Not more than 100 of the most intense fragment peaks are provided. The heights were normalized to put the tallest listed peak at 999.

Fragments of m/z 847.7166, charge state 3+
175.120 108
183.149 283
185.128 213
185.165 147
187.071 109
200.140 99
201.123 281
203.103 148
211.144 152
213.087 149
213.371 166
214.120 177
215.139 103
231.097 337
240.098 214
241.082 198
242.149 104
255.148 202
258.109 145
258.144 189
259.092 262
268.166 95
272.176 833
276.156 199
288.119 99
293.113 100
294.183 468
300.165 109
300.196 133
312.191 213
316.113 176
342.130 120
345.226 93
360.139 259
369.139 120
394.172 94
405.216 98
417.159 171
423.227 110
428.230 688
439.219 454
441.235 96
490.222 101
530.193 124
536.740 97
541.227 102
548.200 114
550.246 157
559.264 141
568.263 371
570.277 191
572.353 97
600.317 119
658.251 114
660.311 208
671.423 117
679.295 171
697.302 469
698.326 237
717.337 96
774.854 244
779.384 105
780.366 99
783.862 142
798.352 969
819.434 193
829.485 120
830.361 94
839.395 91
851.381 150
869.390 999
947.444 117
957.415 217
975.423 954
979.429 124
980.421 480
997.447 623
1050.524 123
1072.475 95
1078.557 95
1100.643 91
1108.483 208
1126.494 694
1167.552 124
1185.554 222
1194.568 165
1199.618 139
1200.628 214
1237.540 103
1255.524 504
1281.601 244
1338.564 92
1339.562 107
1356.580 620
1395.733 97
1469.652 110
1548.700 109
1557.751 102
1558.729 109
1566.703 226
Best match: WIQMTGEEPLTEEQATEEYEK
Probability correct: 98%
Precursor error: +0.6 ppm; Intensity explained: 74%; Measured neutral mass: 2540.128 Da
Ions assigned: y2 = 276.16 | y3 = 439.22 | y4 = 568.26 | y5 = 697.30 | y6 = 798.35 | y7 = 869.39 | y8 = 997.45 | y9 = 1126.49 | y10 = 1255.52 | y11 = 1356.58 | y12 = 1469.65 | y13 = 1566.70 | y13++ = 783.86 | b3 = 428.23 | b4 = 559.26 | b5 = 660.31 | b6 = 717.34 | b8 = 975.42 | b9 = 1072.48 | b10 = 1185.55 | y2-H2O = 258.14 | y4-H2O = 550.25 | y5-H2O = 679.30 | y7-H2O = 851.38 | y8-H2O = 979.43 | y8-NH3 = 980.42 | y8-H2O++ = 490.22 | y9-H2O = 1108.48 | y11-H2O = 1338.56 | y11-NH3 = 1339.56 | y13-H2O = 1548.70 | y13-H2O++ = 774.85 | b8-H2O = 957.42 | b10-H2O = 1167.55 | a2 = 272.18 | int PL-CO = 183.15 | int GE = 187.07 | int TE-CO = 203.10 | int PL = 211.14 | int TE-H2O = 213.09 | int LT = 215.14 | int TE = 231.10 | int EQ-H2O = 240.10 | int EE-H2O = 241.08 | int IQ = 242.15 | int EQ = 258.11 | int EE = 259.09 | int TGE = 288.12 | int EY = 293.11 | int PLT-H2O = 294.18 | int PLT = 312.19 | int GEE = 316.11 | int TEE-H2O = 342.13 | int TEE = 360.14 | int TGEE = 417.16 | int EPLT = 441.24 | int PLTEE = 570.28

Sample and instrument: The sample was obtained from Maribacter sp. MAR_2009_72. The sample: strain: MAR_2009_72 (DSM 29384); material: cells; medium: HaHa_100V with 0.3 g/L casamino acids; treatment: galactose; dose: 2 g/L; time: harvest at OD600 0.25. Protein digestion was performed with trypsin. Spectra were acquired by HCD fragmentation; the instrument was Q Exactive HF.